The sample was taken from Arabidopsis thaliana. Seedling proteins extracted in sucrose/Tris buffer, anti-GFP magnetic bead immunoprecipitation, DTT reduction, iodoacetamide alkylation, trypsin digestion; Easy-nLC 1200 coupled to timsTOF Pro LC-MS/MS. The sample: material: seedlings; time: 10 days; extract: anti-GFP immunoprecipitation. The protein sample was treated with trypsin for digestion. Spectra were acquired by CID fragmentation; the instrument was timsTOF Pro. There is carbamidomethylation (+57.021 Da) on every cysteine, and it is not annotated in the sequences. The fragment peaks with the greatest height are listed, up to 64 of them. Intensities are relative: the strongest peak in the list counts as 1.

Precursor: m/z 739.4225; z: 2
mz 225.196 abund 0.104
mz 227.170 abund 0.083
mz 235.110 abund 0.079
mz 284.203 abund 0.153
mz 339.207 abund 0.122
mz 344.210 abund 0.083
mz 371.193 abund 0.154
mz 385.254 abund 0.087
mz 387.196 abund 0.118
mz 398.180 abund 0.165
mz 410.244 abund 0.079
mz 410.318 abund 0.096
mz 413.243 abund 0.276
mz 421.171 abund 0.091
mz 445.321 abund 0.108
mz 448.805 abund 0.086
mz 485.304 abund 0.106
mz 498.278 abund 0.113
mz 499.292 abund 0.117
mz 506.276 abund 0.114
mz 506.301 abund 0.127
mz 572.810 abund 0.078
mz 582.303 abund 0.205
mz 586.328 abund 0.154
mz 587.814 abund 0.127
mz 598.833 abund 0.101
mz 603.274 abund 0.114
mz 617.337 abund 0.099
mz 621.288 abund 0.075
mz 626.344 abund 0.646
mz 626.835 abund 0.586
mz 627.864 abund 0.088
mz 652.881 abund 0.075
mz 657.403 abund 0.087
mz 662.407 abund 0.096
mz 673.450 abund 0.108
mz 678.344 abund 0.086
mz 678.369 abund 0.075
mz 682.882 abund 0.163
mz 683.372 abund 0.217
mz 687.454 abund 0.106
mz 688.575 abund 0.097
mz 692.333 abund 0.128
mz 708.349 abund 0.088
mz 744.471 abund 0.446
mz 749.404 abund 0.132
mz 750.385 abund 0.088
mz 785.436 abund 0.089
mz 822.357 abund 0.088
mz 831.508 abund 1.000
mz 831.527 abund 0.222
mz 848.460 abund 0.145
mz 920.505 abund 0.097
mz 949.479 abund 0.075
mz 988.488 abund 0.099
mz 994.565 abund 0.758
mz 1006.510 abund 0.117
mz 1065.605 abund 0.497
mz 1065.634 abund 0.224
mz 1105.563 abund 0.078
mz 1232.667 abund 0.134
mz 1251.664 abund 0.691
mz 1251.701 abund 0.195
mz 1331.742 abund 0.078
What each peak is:
- internal AY, 235.110
- b3, 284.203
- b4, 413.243
- y4, 445.321
- b11-NH3++, 572.810
- y12-H2O++, 617.337
- y12++, 626.344
- y13++, 682.882
- y7, 744.471
- y8, 831.508
- y9, 994.565
- y10, 1065.605
- b12, 1232.667
- y12, 1251.664
- b13, 1331.742
Proposed sequence: LIGEAYSAIDKAVK
Probability: 0.99
Modifications: none
Elemental formula: C67H112N16O21
Theoretical neutral mass: 1476.8188 Da
Matched intensity: 46%
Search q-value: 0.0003
Observed mass: 1476.830 Da